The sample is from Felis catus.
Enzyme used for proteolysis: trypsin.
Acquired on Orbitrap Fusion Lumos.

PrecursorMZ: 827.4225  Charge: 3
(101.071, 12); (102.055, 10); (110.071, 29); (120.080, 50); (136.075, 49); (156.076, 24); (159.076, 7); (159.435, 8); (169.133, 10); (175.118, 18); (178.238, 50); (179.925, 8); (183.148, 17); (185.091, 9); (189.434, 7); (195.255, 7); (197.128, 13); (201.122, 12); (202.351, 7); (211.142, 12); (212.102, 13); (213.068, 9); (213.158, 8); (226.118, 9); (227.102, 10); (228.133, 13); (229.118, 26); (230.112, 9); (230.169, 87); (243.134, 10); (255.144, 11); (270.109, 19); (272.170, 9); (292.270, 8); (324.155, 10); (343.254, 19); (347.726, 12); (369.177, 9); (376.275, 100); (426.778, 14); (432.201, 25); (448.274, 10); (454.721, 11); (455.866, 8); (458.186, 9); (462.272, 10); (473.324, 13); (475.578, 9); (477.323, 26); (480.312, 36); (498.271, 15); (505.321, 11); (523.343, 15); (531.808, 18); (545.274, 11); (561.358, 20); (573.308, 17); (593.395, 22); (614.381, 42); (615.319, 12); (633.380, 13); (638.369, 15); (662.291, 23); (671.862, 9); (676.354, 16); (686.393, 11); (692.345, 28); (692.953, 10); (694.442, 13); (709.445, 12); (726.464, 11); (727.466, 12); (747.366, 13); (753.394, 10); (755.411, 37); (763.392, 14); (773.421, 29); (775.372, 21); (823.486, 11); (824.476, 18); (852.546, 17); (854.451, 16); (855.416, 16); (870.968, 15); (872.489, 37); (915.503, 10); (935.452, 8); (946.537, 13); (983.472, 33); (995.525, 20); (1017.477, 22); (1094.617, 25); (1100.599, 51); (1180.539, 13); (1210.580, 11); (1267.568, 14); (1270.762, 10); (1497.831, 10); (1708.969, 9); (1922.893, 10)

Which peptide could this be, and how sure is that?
{"(tmt)-LDDLSVLDLSYNQLTEC(cam)PR": "confident"}

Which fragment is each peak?
* 175.12 = y1
* 272.17 = y2
* 432.20 = y3
* 662.29 = y5
* 775.37 = y6
* 1017.48 = y8
* 1180.54 = y9
* 1267.57 = y10
* 343.25 = b1
* 573.31 = b3
* 686.39 = b4
* 773.42 = b5
* 872.49 = b6
* 1100.60 = b8
* 255.14 = y2-NH3
* 755.41 = b5-H2O
* 101.07 = Q immonium
* 102.06 = E immonium
* 136.08 = Y immonium
* 230.17 = intact tag

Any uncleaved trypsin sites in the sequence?
No, none.

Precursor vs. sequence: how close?
The error is -0.4 ppm relative to the theoretical m/z of 827.4229.